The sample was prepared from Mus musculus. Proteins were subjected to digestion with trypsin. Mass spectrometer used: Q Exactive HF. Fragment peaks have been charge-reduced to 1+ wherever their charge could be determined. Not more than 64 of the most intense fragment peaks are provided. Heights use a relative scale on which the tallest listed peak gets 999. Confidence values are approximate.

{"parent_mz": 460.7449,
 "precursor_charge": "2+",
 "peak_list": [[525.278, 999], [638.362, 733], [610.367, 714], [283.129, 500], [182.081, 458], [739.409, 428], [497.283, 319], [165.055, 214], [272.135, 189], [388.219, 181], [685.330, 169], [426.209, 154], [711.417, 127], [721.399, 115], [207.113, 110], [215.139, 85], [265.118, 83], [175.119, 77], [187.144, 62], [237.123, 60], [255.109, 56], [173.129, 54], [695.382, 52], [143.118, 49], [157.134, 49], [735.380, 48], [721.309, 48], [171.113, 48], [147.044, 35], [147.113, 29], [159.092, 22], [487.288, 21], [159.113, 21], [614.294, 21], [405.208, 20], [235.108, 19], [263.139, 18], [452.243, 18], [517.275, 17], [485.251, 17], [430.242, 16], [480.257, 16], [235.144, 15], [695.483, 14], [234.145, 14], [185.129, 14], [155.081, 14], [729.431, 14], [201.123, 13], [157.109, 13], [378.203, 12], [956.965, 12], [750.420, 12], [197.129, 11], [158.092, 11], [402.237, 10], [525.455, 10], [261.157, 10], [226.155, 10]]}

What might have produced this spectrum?
RDPGVITY
Estimated confidence: very strong, 99%
Competing matches: none

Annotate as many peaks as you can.
mz,ion
155.081,int(PG)
182.081,y1+
187.144,int(IT-CO)
197.129,int(IT-H2O)
215.139,int(IT)
255.109,b2-NH3+
263.139,b5++
265.118,y2-H2O+
272.135,b2+
283.129,y2+
378.203,y3-H2O+
426.209,b4+
497.283,a5+
525.278,b5+
610.367,a6+
638.362,b6+
711.417,a7+
721.399,b7-H2O+
739.409,b7+